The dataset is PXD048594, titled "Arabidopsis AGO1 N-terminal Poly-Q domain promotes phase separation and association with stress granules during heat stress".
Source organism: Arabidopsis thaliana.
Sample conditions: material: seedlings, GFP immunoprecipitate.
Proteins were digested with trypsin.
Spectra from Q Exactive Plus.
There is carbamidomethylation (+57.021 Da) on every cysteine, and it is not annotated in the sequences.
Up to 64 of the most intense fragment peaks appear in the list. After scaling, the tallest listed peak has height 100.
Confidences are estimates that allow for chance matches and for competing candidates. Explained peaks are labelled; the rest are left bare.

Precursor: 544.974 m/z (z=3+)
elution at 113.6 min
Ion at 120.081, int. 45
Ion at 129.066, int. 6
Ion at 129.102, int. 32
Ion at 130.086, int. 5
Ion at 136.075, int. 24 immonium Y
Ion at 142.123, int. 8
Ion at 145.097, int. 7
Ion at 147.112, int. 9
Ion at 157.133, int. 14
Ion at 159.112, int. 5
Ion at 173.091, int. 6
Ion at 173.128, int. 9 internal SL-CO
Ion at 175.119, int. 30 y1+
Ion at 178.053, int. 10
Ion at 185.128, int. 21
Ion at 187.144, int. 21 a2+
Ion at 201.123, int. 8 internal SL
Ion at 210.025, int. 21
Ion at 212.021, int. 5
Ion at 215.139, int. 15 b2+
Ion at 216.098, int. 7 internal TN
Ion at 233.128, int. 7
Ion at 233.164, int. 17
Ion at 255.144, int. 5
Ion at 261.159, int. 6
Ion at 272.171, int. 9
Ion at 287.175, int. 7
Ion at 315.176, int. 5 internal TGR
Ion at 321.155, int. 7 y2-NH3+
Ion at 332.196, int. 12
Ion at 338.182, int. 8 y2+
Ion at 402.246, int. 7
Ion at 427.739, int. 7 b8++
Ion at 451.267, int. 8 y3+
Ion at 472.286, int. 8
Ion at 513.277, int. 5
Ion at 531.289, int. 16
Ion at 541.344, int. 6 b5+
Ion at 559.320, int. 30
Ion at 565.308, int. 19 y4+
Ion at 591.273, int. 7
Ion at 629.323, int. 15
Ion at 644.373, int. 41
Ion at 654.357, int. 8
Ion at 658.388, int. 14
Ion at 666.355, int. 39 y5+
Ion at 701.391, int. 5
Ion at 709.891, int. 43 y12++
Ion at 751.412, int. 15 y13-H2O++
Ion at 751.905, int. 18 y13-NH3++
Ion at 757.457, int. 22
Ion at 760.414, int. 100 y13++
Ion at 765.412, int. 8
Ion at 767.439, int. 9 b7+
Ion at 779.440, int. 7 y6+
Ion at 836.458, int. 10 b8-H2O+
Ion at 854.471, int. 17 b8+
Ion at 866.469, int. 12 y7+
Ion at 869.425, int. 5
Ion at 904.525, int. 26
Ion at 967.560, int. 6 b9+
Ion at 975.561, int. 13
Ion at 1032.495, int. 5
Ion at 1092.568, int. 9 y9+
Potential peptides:
#1 ITGRIPESLTNIYR (0.99)
Monoisotopic mass: 1631.8995 Da
Matched intensity: 48%
Backbone bonds with an ion: 10 of 13
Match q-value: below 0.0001
Neutral mass: 1631.900 Da